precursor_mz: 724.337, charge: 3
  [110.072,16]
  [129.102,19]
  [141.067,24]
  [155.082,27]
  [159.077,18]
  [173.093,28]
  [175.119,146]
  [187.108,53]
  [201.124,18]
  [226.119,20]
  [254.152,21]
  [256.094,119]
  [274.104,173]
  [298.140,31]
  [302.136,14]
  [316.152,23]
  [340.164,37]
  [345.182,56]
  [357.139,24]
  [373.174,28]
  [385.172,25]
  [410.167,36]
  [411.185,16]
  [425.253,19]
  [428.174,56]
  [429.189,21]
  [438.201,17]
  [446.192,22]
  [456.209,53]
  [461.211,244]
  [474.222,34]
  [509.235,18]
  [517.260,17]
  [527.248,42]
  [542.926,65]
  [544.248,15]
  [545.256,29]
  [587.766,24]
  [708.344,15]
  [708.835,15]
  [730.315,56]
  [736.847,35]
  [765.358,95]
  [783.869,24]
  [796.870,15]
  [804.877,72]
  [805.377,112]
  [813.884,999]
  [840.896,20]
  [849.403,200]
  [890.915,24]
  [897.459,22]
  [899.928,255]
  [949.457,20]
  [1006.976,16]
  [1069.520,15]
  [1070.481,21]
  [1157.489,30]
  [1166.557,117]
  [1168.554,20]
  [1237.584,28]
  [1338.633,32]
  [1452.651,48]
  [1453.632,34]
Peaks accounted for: [(175.119, "y1"), (461.211, "y5"), (730.315, "y8"), (544.248, "y12++"), (587.766, "y13++"), (708.344, "y16++"), (736.847, "y17++"), (765.358, "y18++"), (813.884, "y19++"), (849.403, "y20++"), (899.928, "y21++"), (949.457, "y22++"), (1006.976, "y23++"), (159.077, "b2"), (274.104, "b3"), (373.174, "b4"), (474.222, "b5"), (545.256, "b6"), (1157.489, "y13-NH3"), (804.877, "y19-H2O++"), (805.377, "y19-NH3++"), (840.896, "y20-NH3++"), (890.915, "y21-H2O++"), (141.067, "b2-H2O"), (256.094, "b3-H2O"), (456.209, "b5-H2O"), (527.248, "b6-H2O"), (517.260, "a6"), (155.082, "internal PG"), (173.093, "internal TA"), (201.124, "internal VT"), (226.119, "internal APG"), (298.140, "internal DVT-H2O"), (302.136, "internal SDV"), (316.152, "internal DVT"), (340.164, "internal PGGGA")]
ID: ASDVTAPGGGALSGGSRPGDGGGDR (confident)
Mods: none
Elemental formula: C85H139N31O36
Calculated monoisotopic mass: 2169.9999 Da
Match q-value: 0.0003
Precursor neutral mass: 2169.989 Da
Residues whose order the peaks leave open: A1-S2, G10-L12, G14-R17, P18-D20, G21-D24

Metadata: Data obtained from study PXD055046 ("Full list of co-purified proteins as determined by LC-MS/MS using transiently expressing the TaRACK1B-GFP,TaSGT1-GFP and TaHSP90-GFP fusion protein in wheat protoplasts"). The origin of the sample is Triticum aestivum. GFP-tagged wheat proteins TaRACK1B, TaSGT1 and TaHSP90 were transiently expressed in wheat protoplasts and immunoprecipitated to identify their co-purifying interacting proteins by LC-MS/MS. Each run holds the pull-down of one bait protein. Sample conditions: material: protoplasts; genotype: transient expression of TaSGT1-GFP; treatment: bait TaSGT1-GFP; time: 16 h after transfection; extract: immunoprecipitation eluate. Digest: trypsin. MS2 fragmentation method: HCD.